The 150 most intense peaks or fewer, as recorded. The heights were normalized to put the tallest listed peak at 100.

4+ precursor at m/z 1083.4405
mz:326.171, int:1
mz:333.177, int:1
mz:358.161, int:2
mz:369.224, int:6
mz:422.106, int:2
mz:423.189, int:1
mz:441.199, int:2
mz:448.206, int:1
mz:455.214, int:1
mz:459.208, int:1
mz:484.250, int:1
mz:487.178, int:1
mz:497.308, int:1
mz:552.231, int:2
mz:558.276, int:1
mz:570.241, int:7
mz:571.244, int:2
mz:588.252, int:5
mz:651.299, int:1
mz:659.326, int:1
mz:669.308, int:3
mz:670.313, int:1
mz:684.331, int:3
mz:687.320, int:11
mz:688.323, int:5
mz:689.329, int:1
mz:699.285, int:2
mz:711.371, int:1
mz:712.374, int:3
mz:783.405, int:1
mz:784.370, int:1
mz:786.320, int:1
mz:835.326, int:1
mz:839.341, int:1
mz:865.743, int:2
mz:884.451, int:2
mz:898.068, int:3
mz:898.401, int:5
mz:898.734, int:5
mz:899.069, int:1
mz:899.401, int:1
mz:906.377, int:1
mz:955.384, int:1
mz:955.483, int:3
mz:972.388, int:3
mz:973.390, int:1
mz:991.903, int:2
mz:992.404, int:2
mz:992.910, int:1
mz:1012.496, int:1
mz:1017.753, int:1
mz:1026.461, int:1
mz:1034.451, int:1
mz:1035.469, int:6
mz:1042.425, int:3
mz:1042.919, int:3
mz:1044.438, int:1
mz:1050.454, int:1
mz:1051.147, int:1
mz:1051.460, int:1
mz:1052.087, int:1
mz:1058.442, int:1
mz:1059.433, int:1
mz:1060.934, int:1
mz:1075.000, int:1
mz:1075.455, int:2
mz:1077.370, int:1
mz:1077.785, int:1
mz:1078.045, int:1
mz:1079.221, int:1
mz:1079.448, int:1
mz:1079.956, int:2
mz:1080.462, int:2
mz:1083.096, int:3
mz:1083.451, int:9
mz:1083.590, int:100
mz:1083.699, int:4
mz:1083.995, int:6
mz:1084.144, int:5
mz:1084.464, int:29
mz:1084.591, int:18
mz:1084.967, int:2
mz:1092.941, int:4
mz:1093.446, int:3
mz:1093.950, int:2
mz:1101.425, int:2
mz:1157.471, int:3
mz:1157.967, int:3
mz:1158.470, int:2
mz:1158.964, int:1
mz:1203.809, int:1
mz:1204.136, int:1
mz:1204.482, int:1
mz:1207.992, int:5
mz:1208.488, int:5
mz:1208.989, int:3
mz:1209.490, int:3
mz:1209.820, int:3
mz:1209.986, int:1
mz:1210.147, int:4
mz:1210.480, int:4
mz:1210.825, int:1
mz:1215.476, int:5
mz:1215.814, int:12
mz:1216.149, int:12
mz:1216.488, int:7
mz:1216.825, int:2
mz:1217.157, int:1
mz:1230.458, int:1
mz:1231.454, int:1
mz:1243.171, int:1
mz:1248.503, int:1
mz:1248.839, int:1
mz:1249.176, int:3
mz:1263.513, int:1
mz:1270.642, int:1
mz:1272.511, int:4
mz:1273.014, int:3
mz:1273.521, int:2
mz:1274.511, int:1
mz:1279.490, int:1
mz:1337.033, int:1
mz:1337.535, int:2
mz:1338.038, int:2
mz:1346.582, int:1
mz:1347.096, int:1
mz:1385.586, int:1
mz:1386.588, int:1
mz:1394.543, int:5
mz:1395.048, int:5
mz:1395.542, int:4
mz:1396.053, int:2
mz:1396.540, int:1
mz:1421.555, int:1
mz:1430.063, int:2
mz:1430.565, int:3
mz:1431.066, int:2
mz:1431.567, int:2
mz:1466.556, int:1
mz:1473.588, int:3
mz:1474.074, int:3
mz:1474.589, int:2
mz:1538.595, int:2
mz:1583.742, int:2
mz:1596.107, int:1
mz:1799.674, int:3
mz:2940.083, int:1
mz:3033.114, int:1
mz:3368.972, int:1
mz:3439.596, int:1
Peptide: EVETEVPVEEDESADEETETTSTEEEKEEDAEEEDGEK (confidence 0.99)
Modifications: none
Formula: C172H264N40O90
Error: +0.4 ppm
Explained intensity: 38%
Bonds covered: 21 of 37
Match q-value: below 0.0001
Assigned peaks: 1215.814 [y32^3 isotope], 1216.149 [y32^3 2nd isotope], 687.320 [b6], 570.241 [b5-18], 1216.488 [y32^3 3rd isotope], 1215.476 [y32^3], 588.252 [b5], 1208.488 [y21^2 isotope], 1395.048 [y24^2 isotope], 1394.543 [y24^2], 1207.992 [y21^2], 688.323 [b6 isotope], 1092.941 [y19^2], 1395.542 [y24^2 2nd isotope], 1272.511 [y22^2], 1157.471 [y20^2], 1157.967 [y20^2 isotope], 1208.989 [y21^2 2nd isotope], 1093.446 [y19^2 isotope], 1473.588 [y26^2], 669.308 [b6-18], 1273.014 [y22^2 isotope], 1249.176 [y33^3 2nd isotope], 1042.919 [y18^2 isotope], 1042.425 [y18^2], 1209.490 [y21^2 3rd isotope], 1430.565 [y25^2 isotope], 1337.535 [y23^2 isotope], 1431.066 [y25^2 2nd isotope], 991.903 [y17^2], 699.285 [int. PVEEDE], 441.199 [b4-18], 1093.950 [y19^2 2nd isotope], 1158.470 [y20^2 2nd isotope], 1430.063 [y25^2], 992.404 [y17^2 isotope], 1273.521 [y22^2 2nd isotope], 1338.038 [y23^2 2nd isotope], 571.244 [b5-18 isotope], 1431.567 [y25^2 3rd isotope], 1396.053 [y24^2 3rd isotope], 358.161 [b3], 459.208 [b4], 1421.555 [y25-17^2], 455.214 [int. PVEE], 670.313 [b6-18 isotope], 1263.513 [y22-18^2], 1337.033 [y23^2], 1248.839 [y33^3 isotope], 326.171 [int. EVP], 333.177 [y3], 1279.490 [y11], 784.370 [b7], 1158.964 [y20^2 3rd isotope], 1386.588 [b12 isotope], 1248.503 [y33^3], 992.910 [y17^2 2nd isotope], 835.326 [y7], 659.326 [a6], 906.377 [y8], 448.206 [y4], 1385.586 [b12], 689.329 [b6 2nd isotope], 1012.496 [b9]

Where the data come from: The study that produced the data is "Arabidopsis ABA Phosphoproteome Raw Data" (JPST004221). In terms of species, the sample is from Arabidopsis thaliana. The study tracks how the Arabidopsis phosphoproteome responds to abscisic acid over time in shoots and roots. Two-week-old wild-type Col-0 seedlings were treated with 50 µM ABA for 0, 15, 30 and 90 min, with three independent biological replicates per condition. Proteins were subjected to digestion with trypsin. Fragmentation was carried out by HCD, with Q Exactive as the instrument.